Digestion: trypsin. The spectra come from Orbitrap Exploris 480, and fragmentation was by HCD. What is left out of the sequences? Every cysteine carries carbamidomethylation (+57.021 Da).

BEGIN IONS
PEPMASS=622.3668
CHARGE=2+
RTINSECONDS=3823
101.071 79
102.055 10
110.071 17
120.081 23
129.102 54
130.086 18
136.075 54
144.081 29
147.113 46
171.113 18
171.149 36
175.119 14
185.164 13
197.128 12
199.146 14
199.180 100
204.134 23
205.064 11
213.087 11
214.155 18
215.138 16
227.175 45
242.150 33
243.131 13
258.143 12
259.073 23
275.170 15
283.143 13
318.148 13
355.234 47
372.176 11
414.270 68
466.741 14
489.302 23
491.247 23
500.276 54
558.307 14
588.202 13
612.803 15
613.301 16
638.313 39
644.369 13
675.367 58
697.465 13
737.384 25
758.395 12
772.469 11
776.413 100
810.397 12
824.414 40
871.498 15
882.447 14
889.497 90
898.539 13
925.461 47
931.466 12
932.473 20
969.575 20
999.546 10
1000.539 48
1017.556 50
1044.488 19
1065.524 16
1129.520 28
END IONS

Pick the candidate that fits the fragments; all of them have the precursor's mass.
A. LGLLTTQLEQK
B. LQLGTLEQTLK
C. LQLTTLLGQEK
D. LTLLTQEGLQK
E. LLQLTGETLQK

E, which is LLQLTGETLQK.

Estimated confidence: confident
Fragment ions:
101.07 imm(Q)
102.06 imm(E)
129.10 y1-H2O
130.09 y1-NH3
147.11 y1
197.13 int LT-H2O
199.18 a2
214.16 int LQ-CO
215.14 int LT
227.18 b2
242.15 int LQ
258.14 y2-NH3
275.17 y2
355.23 b3
489.30 y4
500.28 y9-H2O²⁺
675.37 y6
776.41 y7
889.50 y8
999.55 y9-H2O
1017.56 y9
Likely co-fragmented peptide: IGM[+15.9949]TSVFSAEGK, 2+, precursor 621.80. Ions: b2 171.11, y2 204.13, b3 318.15, y5 491.25, y6 638.31, y7 737.38, y8 824.41, y9 925.46, y11 1129.52